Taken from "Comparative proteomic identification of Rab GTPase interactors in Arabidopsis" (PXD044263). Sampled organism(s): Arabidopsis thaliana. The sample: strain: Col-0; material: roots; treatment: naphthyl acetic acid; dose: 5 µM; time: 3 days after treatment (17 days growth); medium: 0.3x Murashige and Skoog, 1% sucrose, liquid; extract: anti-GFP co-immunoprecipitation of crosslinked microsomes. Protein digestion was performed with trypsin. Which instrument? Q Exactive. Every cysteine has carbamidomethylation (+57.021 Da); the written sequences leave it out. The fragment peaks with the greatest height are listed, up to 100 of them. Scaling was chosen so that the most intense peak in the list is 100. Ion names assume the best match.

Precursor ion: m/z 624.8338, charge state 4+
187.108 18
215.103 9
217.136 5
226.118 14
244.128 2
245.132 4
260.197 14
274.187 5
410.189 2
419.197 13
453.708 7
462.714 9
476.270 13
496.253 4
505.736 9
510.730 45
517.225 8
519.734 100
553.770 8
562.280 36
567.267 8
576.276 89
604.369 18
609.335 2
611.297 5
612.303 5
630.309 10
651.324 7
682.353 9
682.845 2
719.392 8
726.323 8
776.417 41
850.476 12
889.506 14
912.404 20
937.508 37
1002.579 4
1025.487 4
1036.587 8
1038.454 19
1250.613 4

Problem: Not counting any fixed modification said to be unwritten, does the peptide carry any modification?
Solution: Yes, record deamidation on N17.

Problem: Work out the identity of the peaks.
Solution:
* 217.14 = int(IM-CO)
* 244.13 = int(N[+0.9840]K)
* 245.13 = int(IM)
* 260.20 = y2
* 410.19 = b7-H2O 2+
* 419.20 = b7 2+
* 453.71 = b8-H2O 2+
* 462.71 = b8 2+
* 476.27 = y4
* 496.25 = b4-H2O
* 510.73 = b9-H2O 2+
* 519.73 = b9 2+
* 567.27 = b10-H2O 2+
* 576.28 = b10 2+
* 604.37 = y5
* 651.32 = b5
* 682.35 = b12 2+
* 719.39 = y6
* 776.42 = y7
* 889.51 = y8
* 1002.58 = y9
* 1038.45 = b9
* 1250.61 = b11

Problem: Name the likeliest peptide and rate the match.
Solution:
1. ELRDHADSNIVIMLIGN[+0.9840]KTDLK | 0.98

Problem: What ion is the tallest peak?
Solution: m/z 519.734 = b9 2+; the first 9 residues (ELRDHADSN), charge 2+.

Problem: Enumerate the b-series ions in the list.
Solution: b5, b7, b8, b9, b10, b11 and b12.

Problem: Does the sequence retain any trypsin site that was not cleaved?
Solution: 2; cleavage was missed after R3 and K18.